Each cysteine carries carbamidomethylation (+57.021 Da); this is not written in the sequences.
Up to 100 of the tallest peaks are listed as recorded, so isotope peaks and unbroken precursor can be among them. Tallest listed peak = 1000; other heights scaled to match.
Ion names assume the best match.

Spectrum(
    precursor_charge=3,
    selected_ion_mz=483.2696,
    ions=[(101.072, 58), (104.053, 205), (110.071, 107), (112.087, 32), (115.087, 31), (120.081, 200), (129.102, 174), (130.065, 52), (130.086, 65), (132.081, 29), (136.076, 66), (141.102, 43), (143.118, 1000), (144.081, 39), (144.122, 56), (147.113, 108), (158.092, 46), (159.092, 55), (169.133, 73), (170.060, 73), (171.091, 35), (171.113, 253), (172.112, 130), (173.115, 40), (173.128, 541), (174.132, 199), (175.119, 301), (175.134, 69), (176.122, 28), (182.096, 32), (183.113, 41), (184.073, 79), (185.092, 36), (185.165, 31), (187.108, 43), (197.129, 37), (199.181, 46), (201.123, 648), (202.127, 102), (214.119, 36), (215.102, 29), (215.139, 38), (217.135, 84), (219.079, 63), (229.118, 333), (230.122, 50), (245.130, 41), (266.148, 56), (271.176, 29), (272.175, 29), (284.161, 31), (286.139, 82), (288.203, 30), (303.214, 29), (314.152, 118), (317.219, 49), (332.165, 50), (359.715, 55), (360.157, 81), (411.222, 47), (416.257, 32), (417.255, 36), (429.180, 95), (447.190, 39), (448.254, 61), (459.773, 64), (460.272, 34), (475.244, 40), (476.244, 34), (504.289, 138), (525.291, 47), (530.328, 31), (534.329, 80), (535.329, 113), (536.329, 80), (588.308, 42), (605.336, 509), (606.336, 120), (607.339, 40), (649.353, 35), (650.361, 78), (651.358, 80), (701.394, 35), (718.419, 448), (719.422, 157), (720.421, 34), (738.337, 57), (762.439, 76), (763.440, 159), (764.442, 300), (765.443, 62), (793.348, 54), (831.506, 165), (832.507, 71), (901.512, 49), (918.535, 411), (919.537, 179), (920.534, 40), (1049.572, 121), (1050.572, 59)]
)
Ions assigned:
175.119,y1 +R
303.214,y2 +K
417.255,y3 +N
504.289,y4 +S
605.336,y5 +T
718.419,y6 +I
359.715,y6^2
831.506,y7 +L
416.257,y7^2
918.535,y8 +S
459.773,y8^2
1049.572,y9 +M
525.291,y9^2
171.113,b2 +AV
286.139,b3 +D
158.092,y1-NH3
588.308,y5-NH3
701.394,y6-NH3
901.512,y8-NH3
143.118,a2
173.128,internal SL-CO
183.113,internal SL-H2O
187.108,internal VD-CO
197.129,internal IT-H2O
201.123,internal SL
215.102,internal VD
215.139,internal IT
217.135,internal LM-CO
219.079,internal MS
229.118,internal DL
245.130,internal LM
314.152,internal LMS-H2O
332.165,internal LMS
360.157,internal DLM
447.190,internal DLMS
104.053,immonium M
112.087,immonium R-NH3
144.122,a2+i
176.122,y1+i
202.127,internal SL+i
230.122,internal DL+i
460.272,y8^2+i
606.336,y5+i
607.339,y5+2i
719.422,y6+i
720.421,y6+2i
832.507,y7+i
919.537,y8+i
920.534,y8+2i
1050.572,y9+i
Leading candidate: AVDLMSLITSNKR
How sure: 99%
Monoisotopic mass: 1446.7864 Da
Mass error: +0.4 ppm
Intensity explained: 67%
Bonds covered: 11 of 12
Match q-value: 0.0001
From protein: ARM repeat-containing protein (NCU00770, Q7SFV9)
Species: Neurospora crassa
Neutral mass: 1446.787 Da

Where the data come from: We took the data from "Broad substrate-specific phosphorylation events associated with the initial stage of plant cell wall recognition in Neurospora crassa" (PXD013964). The biological source of the sample is Neurospora crassa. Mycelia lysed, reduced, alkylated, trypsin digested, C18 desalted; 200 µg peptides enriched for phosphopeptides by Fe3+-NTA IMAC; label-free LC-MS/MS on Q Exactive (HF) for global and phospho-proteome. Sample details: strain: FGSC 2489; genotype: wild type; medium: Vogel's salts, pre-grown on 2% sucrose; treatment: glucomannodextrins; dose: 2 mM; time: 2 minute. Peptides were generated by digestion with trypsin.